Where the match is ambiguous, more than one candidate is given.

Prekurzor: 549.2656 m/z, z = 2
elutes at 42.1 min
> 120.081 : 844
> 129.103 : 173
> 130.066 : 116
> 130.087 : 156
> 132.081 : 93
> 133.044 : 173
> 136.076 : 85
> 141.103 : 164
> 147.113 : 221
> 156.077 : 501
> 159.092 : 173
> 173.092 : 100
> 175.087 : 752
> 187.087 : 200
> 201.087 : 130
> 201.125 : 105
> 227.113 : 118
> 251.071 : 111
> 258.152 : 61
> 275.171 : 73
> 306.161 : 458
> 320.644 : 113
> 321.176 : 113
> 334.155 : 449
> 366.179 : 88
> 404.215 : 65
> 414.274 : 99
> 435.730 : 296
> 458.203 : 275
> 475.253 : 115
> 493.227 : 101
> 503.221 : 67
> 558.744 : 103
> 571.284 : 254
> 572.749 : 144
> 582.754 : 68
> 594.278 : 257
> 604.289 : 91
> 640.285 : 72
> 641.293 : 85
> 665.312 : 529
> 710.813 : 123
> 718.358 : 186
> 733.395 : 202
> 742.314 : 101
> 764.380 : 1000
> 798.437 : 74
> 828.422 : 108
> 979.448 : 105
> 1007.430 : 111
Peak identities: y1 +K (147.11); y3 +SS (321.18); y5 +GD (493.23); y6 +T (594.28); y7 +A (665.31); y8 +V (764.38); b2 +FW (334.16); y1-H2O (129.10); y1-NH3 (130.09); a2 (306.16); internal AT (173.09); F immonium (120.08); W immonium (159.09)
Top hit: FWVATGDSSK [very strong, 99%]
Modified residues: none
Mass error: -2.1 ppm
Bond coverage: 6 of 9
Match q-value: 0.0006
Neutral mass: 1096.517 Da
Order taken from the database: F1-W2, G6-D7

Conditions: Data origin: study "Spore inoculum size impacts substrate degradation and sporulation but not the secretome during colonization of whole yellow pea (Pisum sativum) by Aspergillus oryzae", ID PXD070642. The study covers Lathyrus oleraceus and Aspergillus oryzae RIB40. Digestion: trypsin. These spectra were measured on Orbitrap Exploris 480.